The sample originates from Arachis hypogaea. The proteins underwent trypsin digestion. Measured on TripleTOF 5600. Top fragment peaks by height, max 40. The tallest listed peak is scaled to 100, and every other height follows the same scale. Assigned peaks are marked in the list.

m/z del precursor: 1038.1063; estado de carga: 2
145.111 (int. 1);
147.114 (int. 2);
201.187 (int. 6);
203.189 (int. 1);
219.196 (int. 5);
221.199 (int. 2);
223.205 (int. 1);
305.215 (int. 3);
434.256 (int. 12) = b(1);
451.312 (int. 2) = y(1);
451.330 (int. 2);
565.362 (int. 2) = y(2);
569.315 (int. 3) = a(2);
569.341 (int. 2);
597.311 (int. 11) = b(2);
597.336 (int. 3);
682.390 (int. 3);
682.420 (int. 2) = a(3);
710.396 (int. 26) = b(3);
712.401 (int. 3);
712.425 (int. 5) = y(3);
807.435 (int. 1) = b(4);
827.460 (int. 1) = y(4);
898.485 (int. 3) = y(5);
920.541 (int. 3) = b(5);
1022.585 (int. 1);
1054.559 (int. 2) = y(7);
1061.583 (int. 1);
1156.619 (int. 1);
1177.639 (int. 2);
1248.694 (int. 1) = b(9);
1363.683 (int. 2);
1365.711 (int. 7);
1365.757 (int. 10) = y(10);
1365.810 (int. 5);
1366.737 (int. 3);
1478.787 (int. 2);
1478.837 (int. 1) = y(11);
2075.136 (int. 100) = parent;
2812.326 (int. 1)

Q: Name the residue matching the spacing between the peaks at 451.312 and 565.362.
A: Subtraction gives 114.050, which matches the residue mass of asparagine (N) (114.043).

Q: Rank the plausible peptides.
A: (itraq8)-EYLPITGVADFNK(itraq8) (99%)

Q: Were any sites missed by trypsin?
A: There are none.

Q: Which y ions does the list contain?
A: y1, y2, y3, y4, y5, y7, y10 and y11.

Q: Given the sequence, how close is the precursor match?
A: Taking 1038.0853 as the calculated m/z, the error equals +20.2 ppm.

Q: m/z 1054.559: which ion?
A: m/z 1054.559: y(7), the last 7 residues (GVADFNK), charge 1+.